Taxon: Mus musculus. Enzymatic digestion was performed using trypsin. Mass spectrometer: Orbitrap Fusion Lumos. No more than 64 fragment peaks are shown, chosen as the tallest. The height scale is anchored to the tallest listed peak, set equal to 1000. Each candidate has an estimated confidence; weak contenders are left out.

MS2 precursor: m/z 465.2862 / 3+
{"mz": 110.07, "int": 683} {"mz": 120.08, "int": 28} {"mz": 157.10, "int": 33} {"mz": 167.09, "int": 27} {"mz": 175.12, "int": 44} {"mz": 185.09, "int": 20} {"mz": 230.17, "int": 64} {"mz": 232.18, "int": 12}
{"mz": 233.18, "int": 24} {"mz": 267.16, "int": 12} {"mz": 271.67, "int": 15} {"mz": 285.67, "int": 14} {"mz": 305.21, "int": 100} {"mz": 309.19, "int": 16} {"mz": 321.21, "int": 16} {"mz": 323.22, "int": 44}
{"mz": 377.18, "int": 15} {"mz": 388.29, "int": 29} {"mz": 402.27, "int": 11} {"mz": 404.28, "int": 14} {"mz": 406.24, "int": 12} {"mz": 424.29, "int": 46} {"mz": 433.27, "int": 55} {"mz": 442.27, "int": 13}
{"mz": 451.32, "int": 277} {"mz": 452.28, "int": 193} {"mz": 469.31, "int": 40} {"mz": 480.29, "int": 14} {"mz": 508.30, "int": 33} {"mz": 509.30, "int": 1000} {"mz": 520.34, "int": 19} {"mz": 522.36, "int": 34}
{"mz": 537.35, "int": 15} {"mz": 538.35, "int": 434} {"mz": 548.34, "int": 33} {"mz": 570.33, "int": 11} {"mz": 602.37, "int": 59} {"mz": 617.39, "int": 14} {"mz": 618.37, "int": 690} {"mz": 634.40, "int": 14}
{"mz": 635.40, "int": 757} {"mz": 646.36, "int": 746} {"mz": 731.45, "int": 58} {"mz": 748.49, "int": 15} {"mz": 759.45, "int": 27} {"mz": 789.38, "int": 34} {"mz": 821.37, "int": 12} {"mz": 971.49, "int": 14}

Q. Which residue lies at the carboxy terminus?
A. It is lysine (K).

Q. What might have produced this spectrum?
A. {"[+304.2071]-FGHIPSK[+304.2071]": "very high, 99%"}

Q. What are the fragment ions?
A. 509.30: b2, 635.40: y3, 646.36: b3, 618.37: a3, 110.07: imm H, 538.35: y2, 451.32: y1, 452.28: b1, 305.21: cleaved tag, 731.45: a4, 424.29: a1, 157.10: PS-CO internal, 120.08: imm F, 759.45: b4, 185.09: PS internal, 520.34: y2-H2O, 748.49: y4, 617.39: y3-H2O

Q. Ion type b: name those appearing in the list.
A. b1, b2, b3 and b4.

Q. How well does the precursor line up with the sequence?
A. Theoretical m/z 465.2864; mass error -0.5 ppm.

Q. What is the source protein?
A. Nuclear pore complex protein Nup98-Nup96 (Nup98, Q6PFD9), residues 1012 to 1018.